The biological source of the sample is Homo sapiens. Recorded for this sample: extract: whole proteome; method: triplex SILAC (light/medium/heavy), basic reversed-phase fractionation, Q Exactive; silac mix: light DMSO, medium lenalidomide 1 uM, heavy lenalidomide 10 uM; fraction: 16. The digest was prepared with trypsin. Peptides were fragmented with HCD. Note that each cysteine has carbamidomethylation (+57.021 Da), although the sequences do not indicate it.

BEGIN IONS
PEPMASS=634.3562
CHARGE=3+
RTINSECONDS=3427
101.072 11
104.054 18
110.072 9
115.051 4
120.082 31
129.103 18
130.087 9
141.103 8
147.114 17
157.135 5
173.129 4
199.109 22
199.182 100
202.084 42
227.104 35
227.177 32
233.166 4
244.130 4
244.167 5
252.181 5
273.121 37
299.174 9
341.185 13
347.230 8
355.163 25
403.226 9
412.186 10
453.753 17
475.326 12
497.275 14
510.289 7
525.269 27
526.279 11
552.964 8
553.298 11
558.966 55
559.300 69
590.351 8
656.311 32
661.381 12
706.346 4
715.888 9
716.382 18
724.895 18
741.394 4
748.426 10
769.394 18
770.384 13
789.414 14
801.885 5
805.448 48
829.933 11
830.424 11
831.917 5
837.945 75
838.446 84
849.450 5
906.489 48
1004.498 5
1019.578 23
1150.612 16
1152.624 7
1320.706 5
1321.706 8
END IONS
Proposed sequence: ILPEQGLMLTGSADKTVK, very high
Chemical formula: C83H145N21O27S | Monoisotopic mass: 1900.0339 Da | Error: +6.7 ppm | Intensity explained: 77% | Backbone bonds with an ion: 14 of 17 | Species: Homo sapiens | Order not fixed by the main ion series: G6-L7, T16-V17
Fragment matches: immonium Q (101.072) | immonium M (104.054) | y1-H2O (129.103) | y1-NH3 (130.087) | y1 (147.114) | internal PE-CO (199.109) | a2 (199.182) | internal PE (227.104) | b2 (227.177) | internal DK (244.130) | internal QGL (299.174) | y3 (347.230) | internal PEQ (355.163) | y8²⁺ (403.226) | internal PEQG (412.186) | y9²⁺ (453.753) | y4 (475.326) | y10²⁺ (510.289) | internal PEQGL (525.269) | y16³⁺ (558.966) | y16³⁺ M+1 (559.300) | y5 (590.351) | internal PEQGLM (656.311) | y6 (661.381) | y14-H2O²⁺ (715.888) | y14-NH3²⁺ (716.382) | y14²⁺ (724.895) | y7 (748.426) | b15-NH3²⁺ (769.394) | y15²⁺ (789.414) | y8 (805.448) | y16²⁺ (837.945) | y16²⁺ M+1 (838.446) | y9 (906.489) | y10 (1019.578) | y11 (1150.612) | y13 (1320.706)